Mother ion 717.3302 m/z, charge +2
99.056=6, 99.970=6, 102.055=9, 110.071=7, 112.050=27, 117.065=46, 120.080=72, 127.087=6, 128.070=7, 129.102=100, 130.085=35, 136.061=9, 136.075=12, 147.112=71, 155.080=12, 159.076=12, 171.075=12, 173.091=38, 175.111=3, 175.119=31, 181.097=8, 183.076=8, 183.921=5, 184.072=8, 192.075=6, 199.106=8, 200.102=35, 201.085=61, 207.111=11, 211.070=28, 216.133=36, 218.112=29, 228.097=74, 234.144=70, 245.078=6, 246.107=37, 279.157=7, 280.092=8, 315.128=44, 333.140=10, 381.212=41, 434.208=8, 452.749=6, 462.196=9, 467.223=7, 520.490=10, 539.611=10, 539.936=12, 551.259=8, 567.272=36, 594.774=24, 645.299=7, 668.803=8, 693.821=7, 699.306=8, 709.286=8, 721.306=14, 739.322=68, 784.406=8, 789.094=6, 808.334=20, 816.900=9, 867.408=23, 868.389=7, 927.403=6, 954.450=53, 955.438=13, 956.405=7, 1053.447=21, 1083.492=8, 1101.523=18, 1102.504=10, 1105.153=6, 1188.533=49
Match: (+57.02)-STSFSKGDADFSK - good, 90%
PTMs: carbamidomethylation on the N-terminus
Molecular formula: C61H92N16O24
Theoretical neutral mass: 1432.6470 Da
Mass error: -0.8 ppm
Cleavages seen: 10 of 12
Organism: Phaeodactylum tricornutum
Order not shown by the fragments: G7-D8, A9-D10
Annotated peaks: 129.102 -> y(1)-H2O+ | 228.097 -> b(2)-H2O+ | 120.080 -> imm F | 147.112 -> y(1)+ | 234.144 -> y(2)+ | 739.322 -> y(7)+ | 954.450 -> y(9)+ | 1188.533 -> y(11)+ | 117.065 -> a(1)+ | 315.128 -> b(3)-H2O+ | 381.212 -> y(3)+ | 246.107 -> b(2)+ | 216.133 -> y(2)-H2O+ | 567.272 -> y(5)+ | 130.085 -> y(1)-NH3+ | 218.112 -> a(2)+ | 594.774 -> y(11)++ | 867.408 -> y(8)+ | 1053.447 -> b(10)+ | 1101.523 -> y(10)+ | 721.306 -> y(7)-H2O+ | 333.140 -> b(3)+ | 462.196 -> b(4)-H2O+ | 1083.492 -> y(10)-H2O+ | 551.259 -> y(10)++ | 434.208 -> y(8)++ | 645.299 -> y(12)++

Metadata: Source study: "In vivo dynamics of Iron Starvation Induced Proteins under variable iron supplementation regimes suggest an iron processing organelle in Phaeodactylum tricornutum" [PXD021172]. The sample analysed here came from Phaeodactylum tricornutum. Conditions of this sample: material: cells. Protease used: trypsin. The data come from Q Exactive Plus.